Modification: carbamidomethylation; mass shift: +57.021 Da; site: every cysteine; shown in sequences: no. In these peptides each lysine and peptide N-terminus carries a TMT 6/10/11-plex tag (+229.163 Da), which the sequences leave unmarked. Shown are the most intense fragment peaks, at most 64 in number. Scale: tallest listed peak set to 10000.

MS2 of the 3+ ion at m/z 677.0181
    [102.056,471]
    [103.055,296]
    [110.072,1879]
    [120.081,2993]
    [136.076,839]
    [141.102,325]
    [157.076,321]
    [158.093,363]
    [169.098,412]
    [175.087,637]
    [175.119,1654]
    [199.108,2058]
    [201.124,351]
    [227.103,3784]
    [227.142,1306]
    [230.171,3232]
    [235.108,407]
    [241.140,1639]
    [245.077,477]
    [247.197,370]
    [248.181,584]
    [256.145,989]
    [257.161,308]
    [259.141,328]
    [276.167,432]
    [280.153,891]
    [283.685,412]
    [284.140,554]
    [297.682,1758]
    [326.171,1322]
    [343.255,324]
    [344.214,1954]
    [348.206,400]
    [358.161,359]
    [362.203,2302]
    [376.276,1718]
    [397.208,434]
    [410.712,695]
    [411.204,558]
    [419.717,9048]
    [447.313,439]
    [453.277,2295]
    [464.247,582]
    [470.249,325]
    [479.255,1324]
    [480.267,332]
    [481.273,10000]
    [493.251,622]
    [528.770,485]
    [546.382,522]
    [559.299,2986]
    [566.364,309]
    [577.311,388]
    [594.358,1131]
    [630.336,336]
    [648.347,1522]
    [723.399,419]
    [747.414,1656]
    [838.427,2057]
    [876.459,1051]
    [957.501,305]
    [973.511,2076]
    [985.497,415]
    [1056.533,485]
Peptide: NHIEDFAPEVAW[Oxidation]VTR
Conf.: 75%
Other candidates: n/a
Measured neutral mass: 2028.032 Da
What each peak is:
* 175.119 = y1
* 276.167 = y2
* 577.311 = y4
* 648.347 = y5
* 747.414 = y6
* 876.459 = y7
* 973.511 = y8
* 344.214 = b1
* 481.273 = b2
* 241.140 = b2^2
* 594.358 = b3
* 297.682 = b3^2
* 723.399 = b4
* 362.203 = b4^2
* 838.427 = b5
* 419.717 = b5^2
* 985.497 = b6
* 493.251 = b6^2
* 1056.533 = b7
* 528.770 = b7^2
* 158.093 = y1-NH3
* 259.141 = y2-NH3
* 559.299 = y4-H2O
* 280.153 = y4-H2O^2
* 630.336 = y5-H2O
* 464.247 = b2-NH3
* 410.712 = b5-H2O^2
* 411.204 = b5-NH3^2
* 453.277 = a2
* 566.364 = a3
* 957.501 = a6
* 141.102 = int AP-CO
* 169.098 = int AP
* 199.108 = int PE-CO
* 201.124 = int VT
* 227.103 = int PE
* 245.077 = int ED
* 326.171 = int PEV
* 358.161 = int IED
* 397.208 = int APEV
* 102.056 = imm. E
* 110.072 = imm. H
* 120.081 = imm. F
* 230.171 = tag ion

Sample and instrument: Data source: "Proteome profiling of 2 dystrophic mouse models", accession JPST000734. Species: Mus musculus. The digestion used trypsin. The measurements used Q Exactive as the mass spectrometer and HCD for fragmentation.